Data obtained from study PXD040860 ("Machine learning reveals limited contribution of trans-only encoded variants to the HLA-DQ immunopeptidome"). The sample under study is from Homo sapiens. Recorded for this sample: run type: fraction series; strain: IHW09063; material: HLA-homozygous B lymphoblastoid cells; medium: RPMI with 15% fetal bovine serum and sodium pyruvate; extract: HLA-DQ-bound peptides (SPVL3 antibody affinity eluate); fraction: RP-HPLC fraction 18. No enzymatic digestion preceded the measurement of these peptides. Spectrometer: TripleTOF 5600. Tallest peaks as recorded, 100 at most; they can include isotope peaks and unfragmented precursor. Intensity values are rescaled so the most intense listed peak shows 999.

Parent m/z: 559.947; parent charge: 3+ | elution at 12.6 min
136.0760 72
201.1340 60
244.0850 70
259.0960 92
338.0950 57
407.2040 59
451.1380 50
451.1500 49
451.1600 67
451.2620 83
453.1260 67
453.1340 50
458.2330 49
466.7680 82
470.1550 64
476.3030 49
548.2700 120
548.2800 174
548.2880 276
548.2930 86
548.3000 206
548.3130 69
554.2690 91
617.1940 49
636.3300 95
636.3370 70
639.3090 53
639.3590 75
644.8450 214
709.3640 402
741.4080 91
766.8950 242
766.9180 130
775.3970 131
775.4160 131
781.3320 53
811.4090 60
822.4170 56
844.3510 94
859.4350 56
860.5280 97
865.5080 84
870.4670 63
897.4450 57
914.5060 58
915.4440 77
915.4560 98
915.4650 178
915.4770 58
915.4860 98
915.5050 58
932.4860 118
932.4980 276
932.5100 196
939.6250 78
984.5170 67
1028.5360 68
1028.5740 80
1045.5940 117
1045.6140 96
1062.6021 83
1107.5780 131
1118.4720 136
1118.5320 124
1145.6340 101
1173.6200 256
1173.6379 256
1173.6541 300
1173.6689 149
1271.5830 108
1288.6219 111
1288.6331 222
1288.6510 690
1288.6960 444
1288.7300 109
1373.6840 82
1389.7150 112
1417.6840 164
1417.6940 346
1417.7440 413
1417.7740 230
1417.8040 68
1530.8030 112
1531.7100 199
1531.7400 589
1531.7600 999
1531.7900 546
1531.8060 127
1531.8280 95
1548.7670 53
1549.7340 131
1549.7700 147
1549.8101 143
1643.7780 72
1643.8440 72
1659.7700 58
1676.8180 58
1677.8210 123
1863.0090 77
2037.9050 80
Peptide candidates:
1. LYRDIRDIQDENQ (prob. 0.98)
PTMs: none
Elemental formula: C70H112N22O26
Calculated mass: 1676.8118 Da
Explained intensity: 30%
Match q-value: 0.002
From protein: Syntaxin-11 (STX11, O75558)
Stretches of unproven order: L1-D4, I5-D7
Assignments:
imm(Y): 136.0760
y2-NH3: 244.0850
b7-NH3²⁺: 458.2330
b7²⁺: 466.7680
b4: 548.2800
precursor-NH3³⁺: 554.2690
b10-NH3²⁺: 636.3300
b10²⁺: 644.8450
b11²⁺: 709.3640
y7-NH3: 844.3510
b7-H2O: 914.5060
b7-NH3: 915.4650
b7: 932.4980
b8-NH3: 1028.5360
b8: 1045.5940
a9: 1145.6340
b9: 1173.6379
b10: 1288.6510
a11: 1389.7150
b11: 1417.6940
b12: 1531.7400
precursor: 1677.8210